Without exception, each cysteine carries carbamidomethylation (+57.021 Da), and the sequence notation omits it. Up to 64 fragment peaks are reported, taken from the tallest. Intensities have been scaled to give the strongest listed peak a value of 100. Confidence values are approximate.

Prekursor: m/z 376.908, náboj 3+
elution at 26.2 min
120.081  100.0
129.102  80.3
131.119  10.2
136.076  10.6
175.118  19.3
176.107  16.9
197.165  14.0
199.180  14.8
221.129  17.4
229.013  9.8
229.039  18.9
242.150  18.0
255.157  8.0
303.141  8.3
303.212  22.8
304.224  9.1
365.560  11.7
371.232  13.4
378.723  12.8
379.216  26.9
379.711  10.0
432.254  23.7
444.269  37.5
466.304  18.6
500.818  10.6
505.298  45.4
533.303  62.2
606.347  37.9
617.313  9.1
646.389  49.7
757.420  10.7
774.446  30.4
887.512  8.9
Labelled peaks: 175.118 -> y1 +R, 303.212 -> y2 +K, 432.254 -> y3 +E, 533.303 -> y4 +T, 646.389 -> y5 +L, 774.446 -> y6 +Q, 444.269 -> y7++ +L, 757.420 -> y6-NH3, 378.723 -> y6-H2O++, 379.216 -> y6-NH3++, 466.304 -> b4-NH3, 371.232 -> p-NH3+++, 242.150 -> internal LQ
Matches:
  KLLQLTEKR | 99%
Modified residues: none | Theoretical neutral mass: 1127.7026 Da | Backbone bonds with an ion: 7 of 8 | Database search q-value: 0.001 | Precursor neutral mass: 1127.702 Da

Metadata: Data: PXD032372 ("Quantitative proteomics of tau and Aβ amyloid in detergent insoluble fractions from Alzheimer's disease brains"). The sample under study is from Homo sapiens. Sample conditions: material: frontal cortex; clinical group: Alzheimer's disease. Digestion: Lys-N. Measured on Orbitrap Eclipse (HCD).